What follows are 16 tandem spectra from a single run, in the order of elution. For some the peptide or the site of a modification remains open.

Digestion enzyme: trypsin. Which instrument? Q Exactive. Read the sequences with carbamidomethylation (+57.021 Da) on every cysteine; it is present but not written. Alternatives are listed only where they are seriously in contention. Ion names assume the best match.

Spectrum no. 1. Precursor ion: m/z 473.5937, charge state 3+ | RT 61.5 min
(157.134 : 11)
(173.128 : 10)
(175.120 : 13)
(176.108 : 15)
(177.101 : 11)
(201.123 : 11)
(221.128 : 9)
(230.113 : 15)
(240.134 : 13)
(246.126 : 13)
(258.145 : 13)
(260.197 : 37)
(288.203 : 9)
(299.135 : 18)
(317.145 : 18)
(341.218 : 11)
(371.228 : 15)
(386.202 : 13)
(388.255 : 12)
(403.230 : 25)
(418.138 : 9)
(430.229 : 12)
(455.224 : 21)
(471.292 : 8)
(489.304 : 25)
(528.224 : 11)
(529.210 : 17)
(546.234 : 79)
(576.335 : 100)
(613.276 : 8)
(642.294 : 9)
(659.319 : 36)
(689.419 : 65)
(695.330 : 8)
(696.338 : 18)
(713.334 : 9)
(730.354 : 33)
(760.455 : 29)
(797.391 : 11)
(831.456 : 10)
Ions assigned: 576.335 [y_5], 546.234 [b_4], 689.419 [y_6], 260.197 [y_2], 659.319 [b_5], 730.354 [b_6], 760.455 [y_7], 489.304 [y_4], 299.135 [internal STQ-H2O], 317.145 [internal STQ], 529.210 [b_4-NH3], 230.113 [internal TQ], 371.228 [y_3-NH3], 258.145 [b_2], 386.202 [b_3], 240.134 [b_2-H2O], 388.255 [y_3], 430.229 [internal LSTQ], 528.224 [b_4-H2O], 201.123 [internal LS], 173.128 [internal LS-CO], 418.138 [internal EQC], 713.334 [b_6-NH3], 642.294 [b_5-NH3], 471.292 [y_4-H2O]
Hits:
1) KEQCLALSTQLK (0.99)
Elemental formula: C60H107N17O20S
Monoisotopic mass: 1417.7599 Da
Bonds covered: 9 of 11
Precursor neutral mass: 1417.759 Da

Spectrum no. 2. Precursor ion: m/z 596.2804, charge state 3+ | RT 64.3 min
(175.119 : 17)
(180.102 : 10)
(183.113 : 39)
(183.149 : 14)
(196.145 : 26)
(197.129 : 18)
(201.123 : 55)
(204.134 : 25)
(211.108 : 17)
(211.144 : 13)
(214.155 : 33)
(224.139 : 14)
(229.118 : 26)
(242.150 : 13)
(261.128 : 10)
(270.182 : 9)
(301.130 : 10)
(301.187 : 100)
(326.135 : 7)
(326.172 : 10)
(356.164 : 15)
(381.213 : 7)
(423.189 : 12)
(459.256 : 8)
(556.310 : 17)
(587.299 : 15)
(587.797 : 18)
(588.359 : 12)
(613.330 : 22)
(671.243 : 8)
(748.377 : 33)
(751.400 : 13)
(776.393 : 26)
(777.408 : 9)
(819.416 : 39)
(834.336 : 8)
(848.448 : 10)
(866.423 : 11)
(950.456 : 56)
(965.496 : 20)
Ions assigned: 301.187 [y_3], 201.123 [a_2], 229.118 [b_2], 204.134 [y_2], 211.108 [b_2-H2O], 423.189 [b_4-H2O], 326.172 [internal DPL], 326.135 [b_3-H2O]
Hits:
1) EVDPLVYHM[+15.9949]AAEDPGK (0.60)
Precursor neutral mass: 1785.819 Da

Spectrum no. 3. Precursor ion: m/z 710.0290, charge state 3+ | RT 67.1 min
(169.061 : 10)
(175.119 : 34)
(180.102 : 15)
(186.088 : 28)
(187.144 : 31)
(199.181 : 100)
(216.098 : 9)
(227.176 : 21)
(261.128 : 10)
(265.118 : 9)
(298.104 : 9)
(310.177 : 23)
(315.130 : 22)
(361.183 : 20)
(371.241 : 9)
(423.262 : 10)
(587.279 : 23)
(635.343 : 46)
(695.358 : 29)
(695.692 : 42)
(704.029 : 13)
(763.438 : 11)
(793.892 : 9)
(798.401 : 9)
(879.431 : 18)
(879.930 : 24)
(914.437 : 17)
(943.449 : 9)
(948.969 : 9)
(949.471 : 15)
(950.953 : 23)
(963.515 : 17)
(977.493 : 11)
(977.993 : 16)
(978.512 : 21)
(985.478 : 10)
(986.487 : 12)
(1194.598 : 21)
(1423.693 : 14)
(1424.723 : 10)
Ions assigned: 635.343 [b_5], 175.119 [y_1], 187.144 [a_2], 879.930 [y_15++ iso1], 587.279 [y_5], 361.183 [y_3], 879.431 [y_15++], 963.515 [b_8], 914.437 [y_8-NH3], 977.993 [b_17++ iso1], 949.471 [y_16-NH3++ iso1], 704.029 [parent-H2O+++], 986.487 [y_9-NH3 iso1], 977.493 [b_17++], 985.478 [y_9-NH3], 371.241 [b_3], 948.969 [y_16-NH3++]
Hits:
1) TIRYTIQSYASTRPEGER (0.90)
Elemental formula: C91H146N28O31
Monoisotopic mass: 2127.0709 Da
Bonds covered: 6 of 17
Precursor neutral mass: 2127.065 Da

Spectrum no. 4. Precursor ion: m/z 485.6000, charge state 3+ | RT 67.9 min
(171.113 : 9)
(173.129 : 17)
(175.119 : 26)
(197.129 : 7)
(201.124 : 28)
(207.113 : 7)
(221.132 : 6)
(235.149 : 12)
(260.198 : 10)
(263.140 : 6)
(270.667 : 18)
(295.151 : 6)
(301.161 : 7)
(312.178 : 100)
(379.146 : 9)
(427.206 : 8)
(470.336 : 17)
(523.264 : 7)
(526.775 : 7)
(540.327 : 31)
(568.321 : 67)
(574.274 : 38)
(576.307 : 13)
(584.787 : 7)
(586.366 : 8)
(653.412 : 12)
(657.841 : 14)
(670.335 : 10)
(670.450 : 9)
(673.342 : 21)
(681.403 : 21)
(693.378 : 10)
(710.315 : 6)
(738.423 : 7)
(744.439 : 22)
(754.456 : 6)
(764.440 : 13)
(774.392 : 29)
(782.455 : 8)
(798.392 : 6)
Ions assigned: 312.178 [y_2], 568.321 [b_6], 574.274 [y_4], 540.327 [a_6], 774.392 [y_6], 201.124 [internal TV], 175.119 [y_1], 673.342 [y_5], 681.403 [b_7], 173.129 [internal TV-CO], 764.440 [b_8-H2O], 653.412 [a_7], 782.455 [b_8], 427.206 [y_3], 301.161 [b_3], 197.129 [internal PV], 295.151 [y_2-NH3], 754.456 [a_8]
Hits:
1) SGRAPVITVFDHR (0.99)
Elemental formula: C64H103N21O18
Monoisotopic mass: 1453.7790 Da
Bonds covered: 8 of 12
Precursor neutral mass: 1453.778 Da

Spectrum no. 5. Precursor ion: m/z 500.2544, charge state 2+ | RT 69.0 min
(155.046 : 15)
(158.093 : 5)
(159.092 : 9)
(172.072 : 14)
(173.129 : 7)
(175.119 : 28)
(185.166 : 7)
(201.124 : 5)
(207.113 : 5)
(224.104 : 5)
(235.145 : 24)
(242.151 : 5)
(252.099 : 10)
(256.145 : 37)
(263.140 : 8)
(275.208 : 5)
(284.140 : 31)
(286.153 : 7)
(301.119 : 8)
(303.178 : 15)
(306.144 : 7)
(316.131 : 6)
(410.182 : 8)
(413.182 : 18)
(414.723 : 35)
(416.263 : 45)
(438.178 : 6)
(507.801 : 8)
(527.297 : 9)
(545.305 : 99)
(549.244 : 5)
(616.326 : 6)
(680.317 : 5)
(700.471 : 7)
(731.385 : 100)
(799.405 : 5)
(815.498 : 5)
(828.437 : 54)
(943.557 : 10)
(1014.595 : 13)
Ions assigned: 731.385 [y_5], 545.305 [y_4], 828.437 [y_6], 416.263 [y_3], 256.145 [internal PW-CO], 414.723 [y_6++], 284.140 [internal PW], 175.119 [y_1], 413.182 [internal PWE], 155.046 [b_2-NH3], 303.178 [y_2], 172.072 [b_2], 252.099 [b_3-NH3], 527.297 [y_4-H2O], 159.092 [Imm-W], 286.153 [y_2-NH3], 316.131 [internal WE], 438.178 [b_4-NH3], 158.093 [y_1-NH3], 242.151 [internal IQ]
Hits:
1) GNPWEIQR (0.99)
Elemental formula: C44H66N14O13
Monoisotopic mass: 998.4934 Da
Bonds covered: 6 of 7
Precursor neutral mass: 998.494 Da

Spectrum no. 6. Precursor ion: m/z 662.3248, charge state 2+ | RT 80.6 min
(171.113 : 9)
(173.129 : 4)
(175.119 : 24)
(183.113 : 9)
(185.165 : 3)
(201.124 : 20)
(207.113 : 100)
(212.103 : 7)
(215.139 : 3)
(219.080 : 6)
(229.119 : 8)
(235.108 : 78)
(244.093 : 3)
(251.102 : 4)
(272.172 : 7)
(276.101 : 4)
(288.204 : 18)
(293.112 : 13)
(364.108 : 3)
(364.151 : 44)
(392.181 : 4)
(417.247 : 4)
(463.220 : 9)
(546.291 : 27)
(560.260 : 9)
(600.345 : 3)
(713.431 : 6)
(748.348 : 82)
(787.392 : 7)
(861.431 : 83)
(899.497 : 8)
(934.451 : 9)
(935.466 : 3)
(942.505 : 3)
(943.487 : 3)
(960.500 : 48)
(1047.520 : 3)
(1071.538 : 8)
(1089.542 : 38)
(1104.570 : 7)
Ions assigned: 207.113 [a_2], 861.431 [y_7], 748.348 [y_6], 235.108 [b_2], 960.500 [y_8], 364.151 [b_3], 1089.542 [y_9], 546.291 [y_4], 175.119 [y_1], 201.124 [internal LS], 288.204 [y_2], 293.112 [internal YE], 183.113 [internal LS-H2O], 463.220 [b_4], 229.119 [internal EV], 1071.538 [y_9-H2O], 417.247 [y_3], 173.129 [internal LS-CO], 392.181 [internal YEV]
Hits:
1) AYEVLSDEELR (0.99)
Elemental formula: C57H90N14O22
Monoisotopic mass: 1322.6354 Da
Bonds covered: 8 of 10
Precursor neutral mass: 1322.635 Da

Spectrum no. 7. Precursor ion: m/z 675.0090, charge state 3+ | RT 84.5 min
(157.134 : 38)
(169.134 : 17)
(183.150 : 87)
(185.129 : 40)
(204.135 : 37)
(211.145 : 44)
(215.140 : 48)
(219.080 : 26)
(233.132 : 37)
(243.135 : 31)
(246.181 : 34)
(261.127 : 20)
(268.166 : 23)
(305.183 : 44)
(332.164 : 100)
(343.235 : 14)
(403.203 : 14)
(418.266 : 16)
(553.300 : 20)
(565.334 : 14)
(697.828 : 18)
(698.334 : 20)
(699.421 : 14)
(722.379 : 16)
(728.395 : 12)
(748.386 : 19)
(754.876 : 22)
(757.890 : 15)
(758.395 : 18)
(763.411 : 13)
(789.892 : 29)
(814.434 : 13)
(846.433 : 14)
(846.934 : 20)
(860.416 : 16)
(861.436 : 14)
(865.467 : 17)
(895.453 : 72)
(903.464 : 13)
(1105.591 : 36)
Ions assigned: 332.164 [b_3], 305.183 [y_3], 185.129 [b_2], 157.134 [a_2], 204.135 [y_2], 789.892 [y_14++], 268.166 [b_3-CH4SO], 698.334 [y_12++ iso1], 846.934 [y_15++ iso1], 697.828 [y_12++], 758.395 [y_14-CH4SO++ iso1], 865.467 [y_7], 418.266 [y_4], 757.890 [y_14-CH4SO++], 403.203 [internal AM[+15.9949]IA], 565.334 [y_5], 846.433 [y_15++], 814.434 [y_15-CH4SO++], 728.395 [y_6]
Hits:
1) LAM[+15.9949]IAISGM[+15.9949]THHYFLTGK (0.99)
Elemental formula: C91H143N23O25S2
Monoisotopic mass: 2022.0067 Da
Bonds covered: 10 of 17
Precursor neutral mass: 2022.005 Da

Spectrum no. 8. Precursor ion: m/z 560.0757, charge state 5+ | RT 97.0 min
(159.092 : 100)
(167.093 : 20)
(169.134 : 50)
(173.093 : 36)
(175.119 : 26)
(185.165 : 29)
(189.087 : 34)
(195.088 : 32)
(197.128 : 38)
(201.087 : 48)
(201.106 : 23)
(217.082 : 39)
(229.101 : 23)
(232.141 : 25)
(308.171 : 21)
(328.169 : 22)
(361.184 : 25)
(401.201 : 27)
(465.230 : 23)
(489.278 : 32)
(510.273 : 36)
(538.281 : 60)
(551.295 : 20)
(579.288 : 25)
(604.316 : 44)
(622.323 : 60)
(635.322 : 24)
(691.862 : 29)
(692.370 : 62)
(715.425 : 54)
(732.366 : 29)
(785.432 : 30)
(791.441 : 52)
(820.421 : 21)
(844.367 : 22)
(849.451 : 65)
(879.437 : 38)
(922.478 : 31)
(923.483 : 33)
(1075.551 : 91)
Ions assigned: 159.092 [Imm-W], 1075.551 [y_9], 538.281 [y_9++], 879.437 [y_7], 489.278 [y_4], 732.366 [y_6], 691.862 [y_12++], 175.119 [y_1], 232.141 [y_2], 361.184 [y_3], 635.322 [y_11++], 844.367 [b_9], 308.171 [internal LGH], 820.421 [y_14++], 551.295 [b_6-CH4SO]
Hits:
1) AGPM[+15.9949]NKGDGIAEAWLGHPVFQDKEGR (0.90)
Elemental formula: C122H186N36O38S
Monoisotopic mass: 2795.3449 Da
Bonds covered: 11 of 25
Precursor neutral mass: 2795.342 Da

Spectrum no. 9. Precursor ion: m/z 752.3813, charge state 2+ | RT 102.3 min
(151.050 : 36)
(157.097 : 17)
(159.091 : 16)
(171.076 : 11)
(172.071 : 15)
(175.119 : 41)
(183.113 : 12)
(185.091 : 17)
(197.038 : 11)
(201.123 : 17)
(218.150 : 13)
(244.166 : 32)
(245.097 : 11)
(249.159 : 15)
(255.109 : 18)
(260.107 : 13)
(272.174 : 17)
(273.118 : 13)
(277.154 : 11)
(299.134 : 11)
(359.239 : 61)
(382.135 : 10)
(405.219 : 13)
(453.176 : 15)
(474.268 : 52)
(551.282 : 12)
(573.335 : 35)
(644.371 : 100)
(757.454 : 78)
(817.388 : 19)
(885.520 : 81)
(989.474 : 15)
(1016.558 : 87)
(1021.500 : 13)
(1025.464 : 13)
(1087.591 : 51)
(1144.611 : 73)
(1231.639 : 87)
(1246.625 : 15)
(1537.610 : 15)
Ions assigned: 644.371 [y_6], 1231.639 [y_12], 1016.558 [y_9], 885.520 [y_8], 757.454 [y_7], 1144.611 [y_11], 359.239 [y_3], 474.268 [y_4], 1087.591 [y_10], 175.119 [y_1], 573.335 [y_5], 255.109 [b_3-H2O], 172.071 [b_2], 260.107 [internal MQ], 273.118 [b_3]
Hits:
1) NGTSGAMQIAVDAIR (0.99)
Elemental formula: C61H106N20O22S
Monoisotopic mass: 1502.7511 Da
Bonds covered: 12 of 14
Precursor neutral mass: 1502.748 Da

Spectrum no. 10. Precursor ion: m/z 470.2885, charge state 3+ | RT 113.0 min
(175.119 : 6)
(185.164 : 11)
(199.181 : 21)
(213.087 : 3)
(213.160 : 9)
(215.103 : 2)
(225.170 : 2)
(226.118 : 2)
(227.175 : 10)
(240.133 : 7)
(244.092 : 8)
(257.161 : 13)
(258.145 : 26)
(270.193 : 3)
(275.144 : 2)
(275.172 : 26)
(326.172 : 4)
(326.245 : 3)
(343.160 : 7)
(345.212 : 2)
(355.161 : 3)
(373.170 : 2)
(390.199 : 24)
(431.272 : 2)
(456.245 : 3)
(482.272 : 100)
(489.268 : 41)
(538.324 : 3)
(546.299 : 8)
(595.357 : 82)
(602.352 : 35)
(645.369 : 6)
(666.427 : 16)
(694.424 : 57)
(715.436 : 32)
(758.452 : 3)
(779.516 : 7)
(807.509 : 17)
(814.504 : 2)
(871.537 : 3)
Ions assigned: 482.272 [b_4], 595.357 [b_5], 694.424 [b_6], 489.268 [y_4], 602.352 [y_5], 715.436 [y_6], 258.145 [y_2-NH3], 275.172 [y_2], 390.199 [y_3], 199.181 [internal LI-CO], 807.509 [b_7], 666.427 [a_6], 257.161 [y_2-H2O], 185.164 [internal LV-CO], 227.175 [internal LI], 213.160 [internal LV], 244.092 [internal DQ], 779.516 [a_7], 343.160 [internal VDQ], 175.119 [b_3-H2O++], 326.172 [internal LPD], 213.087 [internal PD], 538.324 [internal PDLVL], 270.193 [b_2], 326.245 [internal LVL], 456.245 [internal IVDQ], 814.504 [y_7], 215.103 [internal VD], 373.170 [y_3-NH3]
Hits:
1) RLPDLVLIVDQK (0.99)
Elemental formula: C64H113N17O18
Monoisotopic mass: 1407.8449 Da
Bonds covered: 8 of 11
Precursor neutral mass: 1407.844 Da

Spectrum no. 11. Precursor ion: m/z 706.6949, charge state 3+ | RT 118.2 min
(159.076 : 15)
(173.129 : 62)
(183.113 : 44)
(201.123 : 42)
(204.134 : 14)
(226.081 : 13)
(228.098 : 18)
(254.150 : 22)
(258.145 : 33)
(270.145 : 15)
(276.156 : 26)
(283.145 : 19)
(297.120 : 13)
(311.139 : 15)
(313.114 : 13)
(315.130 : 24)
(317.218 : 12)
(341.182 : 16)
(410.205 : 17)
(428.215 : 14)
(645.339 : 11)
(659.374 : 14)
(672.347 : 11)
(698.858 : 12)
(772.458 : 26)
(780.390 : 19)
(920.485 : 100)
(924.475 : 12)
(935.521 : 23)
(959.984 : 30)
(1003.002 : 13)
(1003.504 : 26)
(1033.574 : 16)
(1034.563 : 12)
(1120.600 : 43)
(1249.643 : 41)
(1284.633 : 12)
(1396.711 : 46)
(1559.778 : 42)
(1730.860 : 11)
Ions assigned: 920.485 [y_7], 173.129 [a_2], 1396.711 [y_11], 183.113 [b_2-H2O], 1120.600 [y_9], 201.123 [b_2], 1559.778 [y_12], 1249.643 [y_10], 258.145 [y_2-H2O], 276.156 [y_2], 1003.504 [y_17++ iso1], 254.150 [b_3-H2O], 283.145 [internal YF-CO], 780.390 [y_12++], 1033.574 [y_8], 341.182 [b_4-H2O], 159.076 [internal SA], 311.139 [internal YF], 428.215 [b_5-H2O], 1003.002 [y_17++], 698.858 [y_11++], 645.339 [internal PYRLD]
Hits:
1) ISASSIYFESLPYRLDEK (0.99)
Elemental formula: C97H148N22O31
Monoisotopic mass: 2117.0681 Da
Bonds covered: 9 of 17
Precursor neutral mass: 2117.063 Da

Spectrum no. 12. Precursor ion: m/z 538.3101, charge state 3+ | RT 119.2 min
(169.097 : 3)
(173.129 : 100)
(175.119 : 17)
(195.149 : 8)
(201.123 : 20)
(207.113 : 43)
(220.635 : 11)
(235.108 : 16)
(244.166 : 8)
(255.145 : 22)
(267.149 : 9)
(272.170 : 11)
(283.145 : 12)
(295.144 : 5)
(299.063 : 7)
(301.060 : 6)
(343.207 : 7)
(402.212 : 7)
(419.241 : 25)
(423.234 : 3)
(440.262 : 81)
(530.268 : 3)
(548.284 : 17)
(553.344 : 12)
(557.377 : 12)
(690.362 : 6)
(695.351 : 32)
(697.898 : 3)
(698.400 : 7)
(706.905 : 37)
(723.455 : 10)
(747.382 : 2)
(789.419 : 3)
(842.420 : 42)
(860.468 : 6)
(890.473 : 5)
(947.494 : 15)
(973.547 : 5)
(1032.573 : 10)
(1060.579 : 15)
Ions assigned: 173.129 [a_2], 440.262 [y_4], 706.905 [y_13++], 255.145 [y_2-NH3], 201.123 [b_2], 175.119 [y_1], 1060.579 [b_10], 947.494 [b_9], 553.344 [y_5], 272.170 [y_2], 220.635 [y_4++], 723.455 [y_7], 343.207 [y_3], 890.473 [b_8], 697.898 [y_13-H2O++], 169.097 [internal PA], 423.234 [y_4-NH3]
Hits:
1) SLGTFRLDGILPAPR (0.99)
Elemental formula: C73H121N21O20
Monoisotopic mass: 1611.9097 Da
Bonds covered: 8 of 14
Precursor neutral mass: 1611.908 Da

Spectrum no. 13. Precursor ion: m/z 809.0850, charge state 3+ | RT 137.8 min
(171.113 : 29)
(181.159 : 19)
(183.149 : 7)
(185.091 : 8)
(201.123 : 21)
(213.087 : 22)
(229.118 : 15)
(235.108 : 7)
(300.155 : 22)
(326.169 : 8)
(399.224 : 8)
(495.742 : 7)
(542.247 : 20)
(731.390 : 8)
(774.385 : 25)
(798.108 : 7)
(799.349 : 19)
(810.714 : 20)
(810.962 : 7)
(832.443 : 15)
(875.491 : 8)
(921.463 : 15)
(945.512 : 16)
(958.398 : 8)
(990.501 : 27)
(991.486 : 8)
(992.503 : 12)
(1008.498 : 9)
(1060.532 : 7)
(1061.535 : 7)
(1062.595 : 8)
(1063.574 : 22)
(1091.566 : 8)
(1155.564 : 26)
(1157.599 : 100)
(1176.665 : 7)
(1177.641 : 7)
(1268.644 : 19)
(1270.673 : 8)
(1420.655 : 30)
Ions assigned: 1157.599 [y_10], 990.501 [b_9-H2O], 1155.564 [b_10], 774.385 [b_7], 213.087 [internal PD], 201.123 [internal DL-CO], 542.247 [internal PDLTD], 1268.644 [b_11], 945.512 [y_8], 229.118 [internal DL], 832.443 [y_7], 921.463 [b_8], 1008.498 [b_9], 326.169 [internal LPD], 185.091 [internal PD-CO], 991.486 [b_9-NH3], 731.390 [y_6], 1270.673 [y_11], 399.224 [b_3-H2O], 495.742 [b_9-H2O++], 235.108 [internal FS], 1061.535 [y_19++], 1060.532 [y_9]
Hits:
1) M[+15.9949]RLTQGAFSFLPDLTDEQIVK (0.90)
Elemental formula: C108H173N27O34S
Monoisotopic mass: 2424.2359 Da
Bonds covered: 10 of 20
Precursor neutral mass: 2424.233 Da

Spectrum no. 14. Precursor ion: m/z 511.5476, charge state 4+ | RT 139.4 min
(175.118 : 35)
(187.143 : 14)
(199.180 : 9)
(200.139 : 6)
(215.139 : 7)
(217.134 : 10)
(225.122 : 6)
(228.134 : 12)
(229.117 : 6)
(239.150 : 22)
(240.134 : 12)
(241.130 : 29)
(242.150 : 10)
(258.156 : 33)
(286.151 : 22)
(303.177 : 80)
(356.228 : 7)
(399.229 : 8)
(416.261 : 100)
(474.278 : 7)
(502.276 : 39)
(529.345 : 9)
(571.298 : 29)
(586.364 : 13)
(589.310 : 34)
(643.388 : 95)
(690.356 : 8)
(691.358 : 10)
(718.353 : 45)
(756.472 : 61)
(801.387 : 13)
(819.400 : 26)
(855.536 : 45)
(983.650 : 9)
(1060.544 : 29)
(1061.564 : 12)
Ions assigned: 416.261 [y_3], 643.388 [y_6], 303.177 [y_2], 756.472 [y_7], 855.536 [y_8], 718.353 [b_6], 502.276 [b_4], 175.118 [y_1], 589.310 [b_5], 258.156 [b_2], 241.130 [b_2-NH3], 1060.544 [b_9], 571.298 [b_5-H2O], 819.400 [b_7], 286.151 [y_2-NH3], 187.143 [internal TL-CO], 586.364 [y_5], 801.387 [b_7-H2O], 228.134 [internal LGG], 242.150 [internal LQ], 529.345 [y_4], 399.229 [y_3-NH3], 690.356 [a_6], 474.278 [a_4], 356.228 [internal QKV], 215.139 [internal TL]
Hits:
1) TRPFSETLQKVLGGLIQR (0.99)
Elemental formula: C91H155N27O26
Monoisotopic mass: 2042.1637 Da
Bonds covered: 14 of 17
Precursor neutral mass: 2042.161 Da

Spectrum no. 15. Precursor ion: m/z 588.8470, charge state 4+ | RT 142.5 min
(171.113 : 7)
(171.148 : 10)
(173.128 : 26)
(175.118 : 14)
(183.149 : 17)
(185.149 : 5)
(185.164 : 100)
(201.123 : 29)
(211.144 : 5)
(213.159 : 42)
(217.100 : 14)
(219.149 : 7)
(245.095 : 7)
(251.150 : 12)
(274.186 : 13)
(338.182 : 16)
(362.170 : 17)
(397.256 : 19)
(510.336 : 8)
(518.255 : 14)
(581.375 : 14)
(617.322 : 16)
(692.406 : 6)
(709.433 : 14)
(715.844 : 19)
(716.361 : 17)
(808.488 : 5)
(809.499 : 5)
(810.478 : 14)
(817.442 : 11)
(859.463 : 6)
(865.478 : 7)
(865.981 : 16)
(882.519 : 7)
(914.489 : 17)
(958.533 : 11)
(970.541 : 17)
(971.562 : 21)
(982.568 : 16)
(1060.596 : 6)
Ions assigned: 185.164 [a_2], 213.159 [b_2], 201.123 [internal VT], 173.128 [internal VT-CO], 397.256 [y_3], 970.541 [y_17++], 183.149 [internal PL-CO], 982.568 [y_9], 709.433 [y_6], 810.478 [y_7], 581.375 [y_5], 251.150 [internal LH], 510.336 [b_5], 865.478 [y_15++], 692.406 [y_6-NH3], 211.144 [internal PL]
Hits:
1) LVVTPLTDRIYVTATQALHLK (0.90)
Elemental formula: C108H182N28O30
Monoisotopic mass: 2351.3577 Da
Bonds covered: 9 of 20
Precursor neutral mass: 2351.359 Da

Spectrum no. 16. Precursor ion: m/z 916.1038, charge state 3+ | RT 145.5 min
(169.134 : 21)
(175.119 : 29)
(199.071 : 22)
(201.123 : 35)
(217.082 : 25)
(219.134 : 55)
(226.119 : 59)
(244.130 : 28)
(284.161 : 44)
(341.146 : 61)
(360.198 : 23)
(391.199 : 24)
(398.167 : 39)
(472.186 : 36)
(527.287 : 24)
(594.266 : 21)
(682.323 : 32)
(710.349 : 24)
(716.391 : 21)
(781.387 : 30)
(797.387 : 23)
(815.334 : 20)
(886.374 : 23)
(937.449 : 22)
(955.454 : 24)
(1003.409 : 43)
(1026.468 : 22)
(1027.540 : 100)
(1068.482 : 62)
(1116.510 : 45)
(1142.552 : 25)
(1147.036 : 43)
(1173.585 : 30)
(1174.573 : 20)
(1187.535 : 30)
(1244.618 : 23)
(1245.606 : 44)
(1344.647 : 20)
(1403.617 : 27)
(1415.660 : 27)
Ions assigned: 219.134 [y_2], 1116.510 [b_11], 284.161 [b_3-H2O], 1003.409 [b_10], 398.167 [internal PQGD], 201.123 [b_2], 1173.585 [y_11], 1187.535 [b_12], 1403.617 [b_14], 527.287 [b_5], 391.199 [internal FDK], 1244.618 [y_12]
Hits:
1) LSTPQGDCSGLASEVAGYFDKVSSALS (0.90)
Elemental formula: C117H184N30O44S
Monoisotopic mass: 2745.2803 Da
Bonds covered: 9 of 26
Precursor neutral mass: 2745.290 Da